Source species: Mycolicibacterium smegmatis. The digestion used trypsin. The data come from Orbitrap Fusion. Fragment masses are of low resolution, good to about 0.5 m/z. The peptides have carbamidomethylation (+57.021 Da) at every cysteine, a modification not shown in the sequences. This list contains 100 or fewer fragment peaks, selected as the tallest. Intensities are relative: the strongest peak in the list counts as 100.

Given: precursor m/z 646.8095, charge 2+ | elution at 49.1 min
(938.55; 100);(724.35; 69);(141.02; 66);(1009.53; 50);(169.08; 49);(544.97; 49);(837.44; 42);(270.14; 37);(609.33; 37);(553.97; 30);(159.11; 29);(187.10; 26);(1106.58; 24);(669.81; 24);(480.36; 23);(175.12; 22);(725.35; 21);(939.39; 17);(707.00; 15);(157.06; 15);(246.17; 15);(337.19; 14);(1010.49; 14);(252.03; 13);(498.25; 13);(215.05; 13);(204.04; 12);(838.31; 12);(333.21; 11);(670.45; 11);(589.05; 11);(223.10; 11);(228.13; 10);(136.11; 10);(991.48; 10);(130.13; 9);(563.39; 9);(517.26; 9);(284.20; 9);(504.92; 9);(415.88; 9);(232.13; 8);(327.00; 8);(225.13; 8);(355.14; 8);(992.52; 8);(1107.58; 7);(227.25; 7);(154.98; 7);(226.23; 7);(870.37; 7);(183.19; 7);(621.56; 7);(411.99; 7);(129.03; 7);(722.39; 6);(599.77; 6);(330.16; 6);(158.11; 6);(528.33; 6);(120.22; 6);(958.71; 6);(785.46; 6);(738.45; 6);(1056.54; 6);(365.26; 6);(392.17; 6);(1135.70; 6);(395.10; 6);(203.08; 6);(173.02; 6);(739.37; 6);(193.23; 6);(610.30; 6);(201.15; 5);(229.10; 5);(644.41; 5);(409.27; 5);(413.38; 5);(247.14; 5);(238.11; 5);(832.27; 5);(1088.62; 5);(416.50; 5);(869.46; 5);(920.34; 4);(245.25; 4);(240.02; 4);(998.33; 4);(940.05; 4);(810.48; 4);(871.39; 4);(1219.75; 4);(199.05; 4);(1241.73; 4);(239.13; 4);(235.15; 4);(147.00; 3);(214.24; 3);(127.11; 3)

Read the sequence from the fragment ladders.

In neutral form, the 2+ precursor at m/z 646.8095 has a mass of 1291.604 Da.

Beginning at water plus a proton (19.018), read the y ions from the C-terminus:
y1 175.12: +156.10 = R
y3 333.21: +158.09 = a gap, perhaps A + S, or G + T
y4 480.36: +147.15 = F
y5 609.33: +128.97 = E
y6 724.35: +115.02 = D
y7 837.44: +113.09 = L/I
y8 938.55: +101.11 = T
y9 1009.53: +70.98 = A
y10 1106.58: +97.05 = P
Last y ion to MH+: 186.03 = a gap, perhaps W, or A + D, or E + G, or S + V

b ions in order from the N-terminus, measured from a proton (1.007):
b(n) 187.10: +186.09 = a gap, perhaps W, or A + D, or E + G, or S + V
b(n) 284.20: +97.10 = P
b(n) 355.14: +70.94 = A

Putting the steps together: {186.09}PATLDEF{158.09}R. This is not a full sequence. Each L may be isoleucine.

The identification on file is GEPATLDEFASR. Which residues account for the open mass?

GE weighs 186.064, for the gap of 186.09.
AS weighs 158.069, for the gap of 158.09.
Whole peptide: calculated 1291.604 Da, measured 1291.604.

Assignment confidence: 98%
Peak identities: [(120.22, "imm. F"), (157.06, "y1-H2O"), (159.11, "a2"), (169.08, "b2-H2O"), (175.12, "y1"), (187.10, "b2"), (284.20, "b3"), (333.21, "y3"), (337.19, "b4-H2O"), (355.14, "b4"), (480.36, "y4"), (544.97, "y10-H2O 2+"), (553.97, "y10 2+"), (609.33, "y5"), (610.30, "y5 isotope"), (724.35, "y6"), (725.35, "y6 isotope"), (837.44, "y7"), (838.31, "y7 isotope"), (938.55, "y8"), (939.39, "y8 isotope"), (991.48, "y9-H2O"), (1009.53, "y9"), (1010.49, "y9 isotope"), (1088.62, "y10-H2O"), (1106.58, "y10"), (1107.58, "y10 isotope")]